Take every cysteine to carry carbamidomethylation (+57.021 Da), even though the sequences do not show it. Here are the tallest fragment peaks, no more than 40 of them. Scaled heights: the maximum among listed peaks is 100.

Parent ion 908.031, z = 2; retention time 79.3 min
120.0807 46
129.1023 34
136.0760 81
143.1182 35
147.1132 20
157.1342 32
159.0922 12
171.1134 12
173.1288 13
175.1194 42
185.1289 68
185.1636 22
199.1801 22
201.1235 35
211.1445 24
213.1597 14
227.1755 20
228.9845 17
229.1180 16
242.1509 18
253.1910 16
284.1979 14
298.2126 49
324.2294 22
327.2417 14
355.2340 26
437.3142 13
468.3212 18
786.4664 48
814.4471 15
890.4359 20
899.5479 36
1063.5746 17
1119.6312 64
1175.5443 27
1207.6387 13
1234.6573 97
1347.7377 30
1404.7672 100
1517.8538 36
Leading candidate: ALILGIDGYIGWALALR
Reliability: 0.99
Chemical formula: C87H139N21O21
Bond coverage: 9 of 16
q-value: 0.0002
Neutral mass: 1814.047 Da
Fragment annotation:
ion	m/z
y1	175.1194
y7	786.4664
y8	899.5479
y10	1119.6312
y11	1234.6573
y12	1347.7377
y13	1404.7672
y14	1517.8538
b2	185.1289
b3	298.2126
b5	468.3212
a2	157.1342
internal-LG-CO	143.1182
internal-LG	171.1134
internal-LI-CO	199.1801
internal-ID-CO	201.1235
internal-LI	227.1755
internal-ID	229.1180
internal-ILG	284.1979
imm(Y)	136.0760
imm(W)	159.0922

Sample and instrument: Sample details: organism: Metallosphaera javensis; material: whole cells; treatment: none (host monoculture). Proteins were subjected to digestion with trypsin. Run on Orbitrap Exploris 480, fragmented with HCD.